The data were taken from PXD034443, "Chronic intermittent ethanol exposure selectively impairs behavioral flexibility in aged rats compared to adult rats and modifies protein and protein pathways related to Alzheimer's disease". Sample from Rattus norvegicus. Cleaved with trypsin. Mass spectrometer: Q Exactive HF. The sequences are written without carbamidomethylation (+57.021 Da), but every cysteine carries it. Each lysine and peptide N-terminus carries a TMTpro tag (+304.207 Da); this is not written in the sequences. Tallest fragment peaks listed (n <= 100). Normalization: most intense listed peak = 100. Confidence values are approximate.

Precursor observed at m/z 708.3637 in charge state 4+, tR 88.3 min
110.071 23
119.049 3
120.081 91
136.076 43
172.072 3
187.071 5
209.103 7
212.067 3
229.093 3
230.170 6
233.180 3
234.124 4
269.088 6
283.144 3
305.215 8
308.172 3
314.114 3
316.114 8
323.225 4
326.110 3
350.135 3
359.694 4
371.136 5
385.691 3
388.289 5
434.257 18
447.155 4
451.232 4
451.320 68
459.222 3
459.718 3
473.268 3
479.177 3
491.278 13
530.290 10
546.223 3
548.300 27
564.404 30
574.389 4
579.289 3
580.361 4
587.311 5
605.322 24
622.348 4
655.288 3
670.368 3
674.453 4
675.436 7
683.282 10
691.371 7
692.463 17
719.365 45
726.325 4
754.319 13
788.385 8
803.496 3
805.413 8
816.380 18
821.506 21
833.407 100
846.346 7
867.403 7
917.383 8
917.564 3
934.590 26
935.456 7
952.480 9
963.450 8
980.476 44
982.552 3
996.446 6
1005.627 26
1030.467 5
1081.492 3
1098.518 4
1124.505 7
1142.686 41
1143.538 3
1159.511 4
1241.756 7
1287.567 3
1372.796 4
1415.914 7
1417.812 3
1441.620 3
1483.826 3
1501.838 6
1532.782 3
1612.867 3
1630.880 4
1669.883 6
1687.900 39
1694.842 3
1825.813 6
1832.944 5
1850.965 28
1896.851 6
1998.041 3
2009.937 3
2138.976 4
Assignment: EGGGNNFYGEEMVHALEQLK
Chance of being right: 99%
Chemical formula: C112[13C]14H194N28[15N]4O39S
Calculated mass: 2829.4253 Da
Intensity explained: 82%
Cleavages seen: 19 of 19
Protein's organism: Rattus norvegicus
Explained peaks: b6 = 833.407, imm(F) = 120.081, y1 = 451.320, b5 = 719.365, b7 = 980.476, imm(Y) = 136.076, y7 = 1142.686, y12 = 1687.900, y2 = 564.404, y13 = 1850.965, b3 = 548.300, y6 = 1005.627, y5 = 934.590, b4 = 605.322, imm(H) = 110.071, y4 = 821.506, b1 = 434.257, b6-17 = 816.380, y3 = 692.463, b2 = 491.278, b3-18 = 530.290, a7 = 952.480, a6 = 805.413, internal GEE = 316.114, b7-17 = 963.450, tag ion = 305.215, internal HA = 209.103, y8 = 1241.756, y3-17 = 675.436, a5 = 691.371, b14 = 1825.813, y10 = 1501.838, b15 = 1896.851, y12-18 = 1669.883, internal GE = 187.071, b4-18 = 587.311, y13-18 = 1832.944, y9 = 1372.796, internal GEEM = 447.155, y3-18 = 674.453, b17 = 2138.976, y11 = 1630.880, internal HALE = 451.232, internal YGEE = 479.177, b8 = 1143.538, b11-17 = 1441.620, b2-18 = 473.268, y14 = 1998.041, internal GN = 172.072, internal VHA = 308.172, y10-18 = 1483.826, y4-18 = 803.496, internal YGE = 350.135, b16 = 2009.937, y11-18 = 1612.867, internal NN = 229.093, y5-17 = 917.564